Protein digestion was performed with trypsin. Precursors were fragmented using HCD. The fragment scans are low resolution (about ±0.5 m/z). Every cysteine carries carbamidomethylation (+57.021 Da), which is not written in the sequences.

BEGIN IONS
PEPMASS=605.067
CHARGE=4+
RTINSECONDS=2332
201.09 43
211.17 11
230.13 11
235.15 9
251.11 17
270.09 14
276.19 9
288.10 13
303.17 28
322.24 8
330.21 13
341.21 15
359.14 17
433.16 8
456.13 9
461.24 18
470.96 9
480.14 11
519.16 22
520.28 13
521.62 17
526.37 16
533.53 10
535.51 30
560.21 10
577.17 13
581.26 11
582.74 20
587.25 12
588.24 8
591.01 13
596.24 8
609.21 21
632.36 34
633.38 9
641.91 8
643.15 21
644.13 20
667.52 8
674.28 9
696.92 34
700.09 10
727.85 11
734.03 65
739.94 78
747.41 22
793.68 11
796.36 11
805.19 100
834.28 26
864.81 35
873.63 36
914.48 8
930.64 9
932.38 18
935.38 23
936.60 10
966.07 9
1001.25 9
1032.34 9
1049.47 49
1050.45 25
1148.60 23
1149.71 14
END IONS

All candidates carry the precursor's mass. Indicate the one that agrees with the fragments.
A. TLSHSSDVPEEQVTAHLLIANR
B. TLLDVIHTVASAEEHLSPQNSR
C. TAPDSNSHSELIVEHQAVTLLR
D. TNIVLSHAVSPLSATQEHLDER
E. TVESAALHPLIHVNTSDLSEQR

(E)

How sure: almost certain, 99%
Marked peaks: 201.09 b2+ | 303.17 y2+ | 330.21 b3+ | 519.16 y4+ | 596.24 b17+++ | 632.36 y5+ | 633.38 y5+ 13C | 643.15 y11++ | 696.92 y19+++ | 700.09 y12++ | 739.94 y20+++ | 747.41 y6+ | 805.19 y14++ | 834.28 y7+ | 873.63 y15++ | 935.38 y8+ | 1001.25 y18++ | 1049.47 y9+ | 1050.45 y9+ 13C | 1148.60 y10+ | 1149.71 y10+ 13C